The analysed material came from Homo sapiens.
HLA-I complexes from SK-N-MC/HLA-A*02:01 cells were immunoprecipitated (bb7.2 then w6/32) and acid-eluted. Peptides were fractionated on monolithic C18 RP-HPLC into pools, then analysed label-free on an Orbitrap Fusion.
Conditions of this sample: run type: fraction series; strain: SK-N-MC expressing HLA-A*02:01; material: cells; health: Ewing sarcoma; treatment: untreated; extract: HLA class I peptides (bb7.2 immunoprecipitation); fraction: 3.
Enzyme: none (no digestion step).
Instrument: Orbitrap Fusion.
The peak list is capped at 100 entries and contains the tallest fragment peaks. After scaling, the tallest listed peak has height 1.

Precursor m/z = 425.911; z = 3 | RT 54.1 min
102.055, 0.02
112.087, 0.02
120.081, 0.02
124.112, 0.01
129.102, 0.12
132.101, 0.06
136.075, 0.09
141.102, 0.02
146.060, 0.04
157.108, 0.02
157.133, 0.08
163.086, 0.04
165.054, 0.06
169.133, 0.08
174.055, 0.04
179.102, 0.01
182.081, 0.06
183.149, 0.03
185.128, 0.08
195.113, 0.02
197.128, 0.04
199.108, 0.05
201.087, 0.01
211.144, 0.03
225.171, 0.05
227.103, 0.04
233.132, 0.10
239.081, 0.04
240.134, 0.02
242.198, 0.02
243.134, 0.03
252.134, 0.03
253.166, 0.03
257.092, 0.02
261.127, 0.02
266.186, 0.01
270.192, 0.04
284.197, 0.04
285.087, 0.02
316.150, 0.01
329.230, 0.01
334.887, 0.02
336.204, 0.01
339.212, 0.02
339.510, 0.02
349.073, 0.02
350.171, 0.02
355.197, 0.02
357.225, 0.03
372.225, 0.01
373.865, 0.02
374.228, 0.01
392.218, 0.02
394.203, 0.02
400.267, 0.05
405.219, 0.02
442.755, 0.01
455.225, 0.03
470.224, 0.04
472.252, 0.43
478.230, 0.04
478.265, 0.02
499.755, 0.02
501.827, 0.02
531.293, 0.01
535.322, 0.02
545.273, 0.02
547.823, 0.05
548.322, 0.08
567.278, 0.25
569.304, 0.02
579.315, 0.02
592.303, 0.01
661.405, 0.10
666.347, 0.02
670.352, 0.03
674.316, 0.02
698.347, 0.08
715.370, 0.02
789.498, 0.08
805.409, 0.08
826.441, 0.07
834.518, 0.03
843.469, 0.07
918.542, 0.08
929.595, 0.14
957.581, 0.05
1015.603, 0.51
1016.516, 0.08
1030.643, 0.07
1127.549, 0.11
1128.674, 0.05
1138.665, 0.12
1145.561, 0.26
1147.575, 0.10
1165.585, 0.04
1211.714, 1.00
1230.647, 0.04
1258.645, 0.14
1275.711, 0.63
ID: M(ox)LPEKLRPLY (very strong)
Mods: oxidation on M1; Molecular formula: C59H98N14O15S; Calculated monoisotopic mass: 1274.7057 Da; Intensity explained: 29%; Backbone bonds with an ion: 8 of 9; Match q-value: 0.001; Taxon: Homo sapiens; Observed mass: 1274.711 Da
Assigned peaks: 102.055 Imm-E, 112.087 Imm-R-NH3, 136.075 Imm-Y, 182.081 y1, 197.128 b2-CH4SO, 233.132 a2, 261.127 b2, 392.218 y3, 442.755 b7^2, 531.293 y4-NH3, 547.823 b9^2, 548.322 y4, 661.405 y5, 789.498 y6, 918.542 y7, 1015.603 y8, 1030.643 b9-CH4SO, 1128.674 y9, 1275.711 parent